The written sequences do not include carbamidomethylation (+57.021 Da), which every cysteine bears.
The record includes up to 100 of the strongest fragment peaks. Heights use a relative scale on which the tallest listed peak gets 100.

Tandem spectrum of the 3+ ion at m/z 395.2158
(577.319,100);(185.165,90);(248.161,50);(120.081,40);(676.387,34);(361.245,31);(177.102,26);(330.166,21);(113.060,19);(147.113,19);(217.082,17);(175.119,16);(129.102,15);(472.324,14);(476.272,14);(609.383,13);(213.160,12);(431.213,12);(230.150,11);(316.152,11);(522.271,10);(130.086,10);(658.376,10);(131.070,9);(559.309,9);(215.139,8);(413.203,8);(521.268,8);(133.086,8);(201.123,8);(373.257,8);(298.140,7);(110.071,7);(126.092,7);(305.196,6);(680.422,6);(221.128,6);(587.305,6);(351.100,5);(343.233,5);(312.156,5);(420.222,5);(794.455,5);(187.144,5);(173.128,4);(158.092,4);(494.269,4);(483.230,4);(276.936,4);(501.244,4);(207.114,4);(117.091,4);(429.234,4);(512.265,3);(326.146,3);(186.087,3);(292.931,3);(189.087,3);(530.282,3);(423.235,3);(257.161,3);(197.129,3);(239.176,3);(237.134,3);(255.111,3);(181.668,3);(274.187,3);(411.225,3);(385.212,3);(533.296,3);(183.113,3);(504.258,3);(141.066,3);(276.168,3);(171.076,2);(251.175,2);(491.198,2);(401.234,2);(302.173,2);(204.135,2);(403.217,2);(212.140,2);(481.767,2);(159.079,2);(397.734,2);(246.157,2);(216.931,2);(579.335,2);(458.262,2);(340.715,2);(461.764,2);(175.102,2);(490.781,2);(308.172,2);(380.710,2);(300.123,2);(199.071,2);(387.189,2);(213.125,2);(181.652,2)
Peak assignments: {"175.119": "y1 +R", "274.187": "y2 +V", "373.257": "y3 +V", "472.324": "y4 +V", "609.383": "y5 +H", "305.196": "y5^2", "680.422": "y6 +A", "340.715": "y6^2", "794.455": "y7 +N", "397.734": "y7^2", "461.764": "y9^2 +GA", "158.092": "y1-17", "257.161": "y2-17", "481.767": "y10-17^2", "177.102": "a2", "110.071": "imm H", "120.081": "imm F"}
Ranked matches: {"GFGGANAHVVVR": 0.98}
Modified residues: none
Elemental formula: C52H82N18O14
Intensity explained: 18%
Bond coverage: 8 of 11
Protein: Polyketide synthase Pks13 (pks13, I6X8D2)
Residues: 529-540
Organism: Mycobacterium tuberculosis
Termini: one end was not made by the enzyme
Stretches of unproven order: G1-G3, G4-A5

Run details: Species of origin: Mycobacterium tuberculosis H37Rv. Peptides were generated by digestion with trypsin. The peptides were measured on Orbitrap Eclipse.